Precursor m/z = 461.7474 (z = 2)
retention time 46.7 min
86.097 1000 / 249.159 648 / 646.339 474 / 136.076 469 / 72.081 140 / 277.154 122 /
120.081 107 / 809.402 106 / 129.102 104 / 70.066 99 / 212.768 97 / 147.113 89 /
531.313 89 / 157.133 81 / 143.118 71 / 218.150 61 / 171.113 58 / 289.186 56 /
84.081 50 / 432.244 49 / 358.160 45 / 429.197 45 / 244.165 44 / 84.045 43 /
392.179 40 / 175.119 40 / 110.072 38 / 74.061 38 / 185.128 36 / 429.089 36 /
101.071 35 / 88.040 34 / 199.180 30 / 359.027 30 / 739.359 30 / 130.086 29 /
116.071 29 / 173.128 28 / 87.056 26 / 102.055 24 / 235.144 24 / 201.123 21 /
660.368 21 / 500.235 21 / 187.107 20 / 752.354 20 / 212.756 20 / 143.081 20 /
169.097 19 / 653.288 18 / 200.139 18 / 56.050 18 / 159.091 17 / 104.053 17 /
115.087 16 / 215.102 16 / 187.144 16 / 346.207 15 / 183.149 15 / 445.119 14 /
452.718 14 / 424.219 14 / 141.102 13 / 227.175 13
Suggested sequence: LYDVE(me)AAK (0.90)
Theoretical neutral mass: 921.4807 Da
Backbone bonds with an ion: 7 of 7
Protein match: Large subunit ribosomal protein L23 (CNAG_03053, J9VGW3)
Position in protein: 114-121
Organism: Cryptococcus neoformans
Observed mass: 921.480 Da
Assigned peaks: 147.113 y1; 218.150 y2; 289.186 y3; 432.244 y4; 531.313 y5; 646.339 y6; 809.402 y7; 277.154 b2; 392.179 b3; 129.102 y1-H2O; 130.086 y1-NH3; 200.139 y2-H2O; 201.123 y2-NH3; 249.159 a2; 115.087 internal AA-CO; 143.081 internal AA; 187.107 internal DV-CO; 215.102 internal DV; 358.160 internal DVE(me); 429.197 internal DVE(me)A; 72.081 immonium V; 84.081 immonium K-NH3; 86.097 immonium L/I; 88.040 immonium D; 136.076 immonium Y

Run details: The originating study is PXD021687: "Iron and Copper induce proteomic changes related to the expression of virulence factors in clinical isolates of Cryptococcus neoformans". Material from Cryptococcus neoformans VNI was analysed. Conditions of this sample: strain: clinical isolate 2807 (VNI); material: cytoplasmic protein extract of yeast cells; medium: minimal medium. The peptides come from proteins digested with trypsin. Tandem mass spectra were obtained on Q Exactive HF.